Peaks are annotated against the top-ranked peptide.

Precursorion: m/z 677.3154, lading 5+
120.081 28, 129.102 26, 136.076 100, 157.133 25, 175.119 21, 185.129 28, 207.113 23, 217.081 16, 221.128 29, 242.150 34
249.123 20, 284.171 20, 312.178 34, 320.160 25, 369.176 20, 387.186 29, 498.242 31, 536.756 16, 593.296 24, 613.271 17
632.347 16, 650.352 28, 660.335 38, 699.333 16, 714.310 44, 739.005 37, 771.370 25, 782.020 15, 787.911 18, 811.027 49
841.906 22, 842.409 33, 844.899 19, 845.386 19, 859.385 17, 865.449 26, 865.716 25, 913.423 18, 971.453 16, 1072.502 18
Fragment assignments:
imm F 120.08
imm Y 136.08
internal AL-CO 157.13
y1 175.12
internal AL 185.13
internal SE 217.08
internal TF-CO 221.13
internal TF 249.12
y2 312.18
internal TFA 320.16
b4-H2O 369.18
b4 387.19
y4 498.24
y9^2+ 536.76
y10^2+ 593.30
y5 613.27
y12^2+ 699.33
y6 714.31
y21^3+ 739.01
y14^2+ 771.37
y22^3+ 782.02
y23^3+ 811.03
y7 842.41
y15^2+ 844.90
y16^2+ 913.42
y8 971.45
y9 1072.50
Likeliest peptide: GDITFALAYSESGSGTHFGSPDITEKTDGEHR
Reliability: 99%
PTMs: none
Formula: C145H216N40O54
Theoretical neutral mass: 3381.5386 Da
Mass error: +0.6 ppm
Intensity explained: 71%
Bond coverage: 17 of 31
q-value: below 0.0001
Source protein: Acyl-CoA dehydrogenase (HCBAA847_0506, A0AAI8QGJ6)
Species: Helicobacter cinaedi

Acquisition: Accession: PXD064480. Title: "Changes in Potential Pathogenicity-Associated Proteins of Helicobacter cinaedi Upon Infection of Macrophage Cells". Origin (species): Helicobacter cinaedi CCUG 18818 = ATCC BAA-847. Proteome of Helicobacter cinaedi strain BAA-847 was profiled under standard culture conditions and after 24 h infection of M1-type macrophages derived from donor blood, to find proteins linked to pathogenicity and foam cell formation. Sample conditions: strain: ATCC BAA-847. The proteins had been digested by trypsin. Which instrument? Q Exactive HF.